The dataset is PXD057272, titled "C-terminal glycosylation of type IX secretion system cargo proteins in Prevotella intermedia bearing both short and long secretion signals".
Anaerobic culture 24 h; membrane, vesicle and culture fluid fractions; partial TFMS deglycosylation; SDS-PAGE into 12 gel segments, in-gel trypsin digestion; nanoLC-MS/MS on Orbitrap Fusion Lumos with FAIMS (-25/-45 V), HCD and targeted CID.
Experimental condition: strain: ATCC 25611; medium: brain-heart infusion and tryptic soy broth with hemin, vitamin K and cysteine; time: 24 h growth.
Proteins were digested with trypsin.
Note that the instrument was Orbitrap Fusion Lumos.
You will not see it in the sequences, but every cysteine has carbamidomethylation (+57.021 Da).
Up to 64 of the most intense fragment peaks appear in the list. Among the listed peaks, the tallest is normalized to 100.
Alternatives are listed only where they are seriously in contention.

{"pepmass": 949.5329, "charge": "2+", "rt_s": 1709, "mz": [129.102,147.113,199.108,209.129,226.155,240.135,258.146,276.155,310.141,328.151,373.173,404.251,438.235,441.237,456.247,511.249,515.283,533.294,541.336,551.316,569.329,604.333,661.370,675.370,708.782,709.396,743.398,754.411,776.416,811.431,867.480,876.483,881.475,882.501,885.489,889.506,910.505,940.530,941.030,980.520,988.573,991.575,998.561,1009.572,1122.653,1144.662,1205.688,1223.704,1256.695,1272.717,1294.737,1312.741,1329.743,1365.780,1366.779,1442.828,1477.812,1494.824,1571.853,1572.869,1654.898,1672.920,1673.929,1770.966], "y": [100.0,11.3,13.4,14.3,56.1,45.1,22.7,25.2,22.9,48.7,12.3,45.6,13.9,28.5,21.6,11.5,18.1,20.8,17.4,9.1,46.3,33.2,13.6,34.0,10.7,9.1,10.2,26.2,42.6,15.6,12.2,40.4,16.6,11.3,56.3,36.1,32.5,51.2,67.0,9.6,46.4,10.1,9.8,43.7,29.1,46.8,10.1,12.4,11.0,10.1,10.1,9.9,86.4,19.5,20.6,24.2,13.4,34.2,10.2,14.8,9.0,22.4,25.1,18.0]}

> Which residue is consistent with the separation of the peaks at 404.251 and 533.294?
The match is glutamate (E): gap 129.043, residue mass 129.043.

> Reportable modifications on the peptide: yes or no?
Negative.

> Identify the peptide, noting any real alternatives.
KPTEIGQGVVLTAAEKEK
Confidence: high, 99%

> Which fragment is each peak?
y1+ 147.113 | y2+ 276.155 | y3+ 404.251 | y4+ 533.294 | y5+ 604.333 | y6+ 675.370 | y7+ 776.416 | y8+ 889.506 | y9+ 988.573 | y11+ 1144.662 | y12+ 1272.717 | y13+ 1329.743 | y14+ 1442.828 | y15+ 1571.853 | y16+ 1672.920 | y17++ 885.489 | b2+ 226.155 | b4+ 456.247 | b5+ 569.329 | b7+ 754.411 | b8+ 811.431 | b9+ 910.505 | b10+ 1009.572 | b11+ 1122.653 | b12+ 1223.704 | b13+ 1294.737 | b14+ 1365.780 | b15+ 1494.824 | b17++ 876.483 | y1-H2O+ 129.102 | y2-H2O+ 258.146 | y4-H2O+ 515.283 | y16-H2O+ 1654.898 | b2-NH3+ 209.129 | b4-H2O+ 438.235 | b5-H2O+ 551.316 | b12-H2O+ 1205.688 | b15-NH3+ 1477.812 | b17-H2O++ 867.480 | a5+ 541.336 | a9+ 882.501 | p-H2O++ 940.530 | p-NH3++ 941.030 | internal-PT 199.108 | internal-PTE-H2O 310.141 | internal-PTE 328.151 | internal-TAAE 373.173 | internal-PTEI 441.237 | b14+ M+1 1366.779 | y15+ M+1 1572.869 | y16+ M+1 1673.929

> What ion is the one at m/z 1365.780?
m/z 1365.780 is due to b14+, that is, the first 14 residues (KPTEIGQGVVLTAA), charge 1+.

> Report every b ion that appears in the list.
b2, b4, b5, b7, b8, b9, b10, b11, b12, b13, b14, b15 and b17.

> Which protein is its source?
Cell division protein FtsA (ftsA, A0A2M8TW97), residues 410 to 427.